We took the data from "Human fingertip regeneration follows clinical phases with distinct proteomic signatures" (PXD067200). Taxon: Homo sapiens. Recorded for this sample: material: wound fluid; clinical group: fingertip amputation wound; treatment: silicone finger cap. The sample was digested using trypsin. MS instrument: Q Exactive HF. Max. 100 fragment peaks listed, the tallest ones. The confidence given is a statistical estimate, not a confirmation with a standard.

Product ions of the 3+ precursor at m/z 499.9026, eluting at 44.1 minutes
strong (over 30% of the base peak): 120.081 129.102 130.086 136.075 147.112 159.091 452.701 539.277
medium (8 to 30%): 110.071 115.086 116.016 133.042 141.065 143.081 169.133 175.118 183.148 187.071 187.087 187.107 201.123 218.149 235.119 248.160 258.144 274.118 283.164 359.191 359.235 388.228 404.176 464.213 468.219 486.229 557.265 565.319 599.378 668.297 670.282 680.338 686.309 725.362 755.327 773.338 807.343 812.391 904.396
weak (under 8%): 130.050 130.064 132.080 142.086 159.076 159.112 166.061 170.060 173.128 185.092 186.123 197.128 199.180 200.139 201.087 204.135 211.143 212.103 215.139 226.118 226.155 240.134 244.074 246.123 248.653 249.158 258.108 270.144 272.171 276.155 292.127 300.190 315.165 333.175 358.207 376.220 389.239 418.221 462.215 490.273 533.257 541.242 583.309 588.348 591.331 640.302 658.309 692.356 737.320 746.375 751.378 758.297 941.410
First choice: (+42.01)-SRAEAESWYQTK, likely
Neutral mass: 1496.686 Da
Peak identities:
| m/z | ion |
|---|---|
| 129.10 | y(1)-H2O |
| 130.05 | b(1) |
| 130.09 | y(1)-NH3 |
| 136.08 | Imm-Y |
| 147.11 | y(1) |
| 159.09 | Imm-W |
| 248.16 | y(2) |
| 270.14 | y(4) 2+ |
| 358.21 | y(3)-H2O |
| 359.19 | y(3)-NH3 |
| 376.22 | y(3) |
| 462.22 | y(7)-H2O 2+ |
| 468.22 | b(4)-H2O |
| 486.23 | b(4) |
| 539.28 | y(4) |
| 557.27 | b(5) |
| 658.31 | a(6) |
| 668.30 | b(6)-H2O |
| 686.31 | b(6) |
| 725.36 | y(5) |
| 755.33 | b(7)-H2O |
| 773.34 | b(7) |
| 812.39 | y(6) |
| 941.41 | b(8)-H2O |